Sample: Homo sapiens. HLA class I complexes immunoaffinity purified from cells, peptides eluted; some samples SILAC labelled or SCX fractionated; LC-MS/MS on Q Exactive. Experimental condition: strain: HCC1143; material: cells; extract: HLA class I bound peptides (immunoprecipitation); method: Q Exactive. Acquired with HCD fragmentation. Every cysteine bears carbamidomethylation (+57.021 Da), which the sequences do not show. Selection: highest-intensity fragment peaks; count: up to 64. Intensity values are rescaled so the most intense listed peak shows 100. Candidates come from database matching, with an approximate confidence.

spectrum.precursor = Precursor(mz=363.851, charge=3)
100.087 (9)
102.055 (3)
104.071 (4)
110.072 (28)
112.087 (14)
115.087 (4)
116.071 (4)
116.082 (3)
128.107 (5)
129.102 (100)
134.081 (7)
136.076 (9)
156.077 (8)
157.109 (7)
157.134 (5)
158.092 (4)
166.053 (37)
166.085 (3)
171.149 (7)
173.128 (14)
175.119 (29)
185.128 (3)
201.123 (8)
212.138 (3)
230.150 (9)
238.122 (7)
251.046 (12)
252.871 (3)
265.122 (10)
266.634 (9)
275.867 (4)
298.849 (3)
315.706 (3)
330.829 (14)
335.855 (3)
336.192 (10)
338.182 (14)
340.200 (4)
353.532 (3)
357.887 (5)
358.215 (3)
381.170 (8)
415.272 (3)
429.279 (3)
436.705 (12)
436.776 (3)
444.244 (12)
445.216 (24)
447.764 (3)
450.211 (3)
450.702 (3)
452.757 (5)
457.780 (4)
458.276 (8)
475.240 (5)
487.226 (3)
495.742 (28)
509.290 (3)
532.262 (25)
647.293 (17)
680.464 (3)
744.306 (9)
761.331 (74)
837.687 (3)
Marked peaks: 175.12 y1; 338.18 y2; 475.24 y3; 238.12 y3^2+; 532.26 y4; 266.63 y4^2+; 647.29 y5; 761.33 y6; 381.17 y6^2+; 445.22 y7^2+; 495.74 y8^2+; 330.83 y8^3+; 201.12 b2; 157.11 y1-H2O; 158.09 y1-NH3; 744.31 y6-NH3; 436.71 y7-NH3^2+; 487.23 y8-NH3^2+; 173.13 a2; 212.14 int(TK-H2O); 230.15 int(TK); 110.07 imm H; 112.09 imm R-NH3; 136.08 imm Y
Hits: {"VTKNDGHYR": "very high, 99%"}
Modifications: none
Formula: C46H72N16O15
Theoretical neutral mass: 1088.5363 Da
Intensity explained: 53%
Bond coverage: 8 of 8
From protein: Transgelin (TAGLN, Q01995)
Organism: Homo sapiens
Precursor neutral mass: 1088.531 Da
Order taken from the database: none